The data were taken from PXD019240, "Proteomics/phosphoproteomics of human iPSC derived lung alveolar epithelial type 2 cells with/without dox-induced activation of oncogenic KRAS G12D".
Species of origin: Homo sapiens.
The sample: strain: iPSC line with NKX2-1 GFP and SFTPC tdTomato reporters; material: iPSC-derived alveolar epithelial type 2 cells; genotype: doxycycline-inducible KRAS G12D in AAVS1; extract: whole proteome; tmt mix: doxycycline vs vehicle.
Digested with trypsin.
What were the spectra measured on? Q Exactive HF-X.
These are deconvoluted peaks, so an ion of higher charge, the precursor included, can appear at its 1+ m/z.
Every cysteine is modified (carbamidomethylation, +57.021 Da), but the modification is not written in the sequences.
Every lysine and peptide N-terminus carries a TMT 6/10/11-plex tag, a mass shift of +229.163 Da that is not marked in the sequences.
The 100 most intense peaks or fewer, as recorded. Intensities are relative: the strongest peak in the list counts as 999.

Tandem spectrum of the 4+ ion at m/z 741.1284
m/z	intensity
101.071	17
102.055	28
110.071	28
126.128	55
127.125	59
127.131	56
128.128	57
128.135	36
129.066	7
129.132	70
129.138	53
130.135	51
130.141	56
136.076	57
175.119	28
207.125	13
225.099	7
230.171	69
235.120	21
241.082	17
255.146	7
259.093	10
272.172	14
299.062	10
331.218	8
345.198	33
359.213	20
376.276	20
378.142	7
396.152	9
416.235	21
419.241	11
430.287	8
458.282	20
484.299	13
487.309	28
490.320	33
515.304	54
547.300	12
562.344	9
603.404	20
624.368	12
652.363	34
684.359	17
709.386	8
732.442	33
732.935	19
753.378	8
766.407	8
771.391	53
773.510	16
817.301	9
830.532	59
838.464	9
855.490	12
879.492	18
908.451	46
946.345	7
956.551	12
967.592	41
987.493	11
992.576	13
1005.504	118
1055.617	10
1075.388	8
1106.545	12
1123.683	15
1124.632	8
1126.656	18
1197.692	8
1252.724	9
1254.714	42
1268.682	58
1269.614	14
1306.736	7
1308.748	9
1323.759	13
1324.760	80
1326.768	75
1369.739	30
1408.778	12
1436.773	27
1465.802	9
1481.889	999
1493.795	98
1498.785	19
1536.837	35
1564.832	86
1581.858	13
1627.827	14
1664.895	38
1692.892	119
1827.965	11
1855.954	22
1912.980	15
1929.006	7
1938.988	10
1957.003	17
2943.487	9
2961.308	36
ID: DLPSGRPGTTGPAGAQYTPHSHQFPR, probability 0.99
Modified residues: only the fixed ones
Elemental formula: C127[13C]4H198N39[15N]O39
Precursor error: +0.0 ppm
Share of listed intensity explained: 44%
Protein match: Regulatory-associated protein of mTOR (RPTOR, Q8N122)
Taxon: Homo sapiens
Observed mass: 2960.484 Da
Assigned peaks: 175.119 y1 | 272.172 y2 | 419.241 y3 | 547.300 y4 | 684.359 y5 | 771.391 y6 | 908.451 y7 | 1005.504 y8 | 1106.545 y9 | 1269.614 y10 | 345.198 b1 | 458.282 b2 | 855.490 b6 | 1268.682 b11 | 1436.773 b13 | 1493.795 b14 | 1564.832 b15 | 1692.892 b16 | 1855.954 b17 | 1957.003 b18 | 255.146 y2-NH3 | 753.378 y6-H2O | 987.493 y8-H2O | 838.464 b6-NH3 | 1938.988 b18-H2O | 430.287 a2 | 1408.778 a13 | 1465.802 a14 | 1536.837 a15 | 1664.895 a16 | 1827.965 a17 | 1929.006 a18 | 101.071 Imm-Q | 110.071 Imm-H | 136.076 Imm-Y | 230.171 tag ion | 126.128 reporter ion | 127.125 reporter ion | 127.131 reporter ion | 128.128 reporter ion | 128.135 reporter ion | 129.132 reporter ion | 129.138 reporter ion | 130.135 reporter ion | 130.141 reporter ion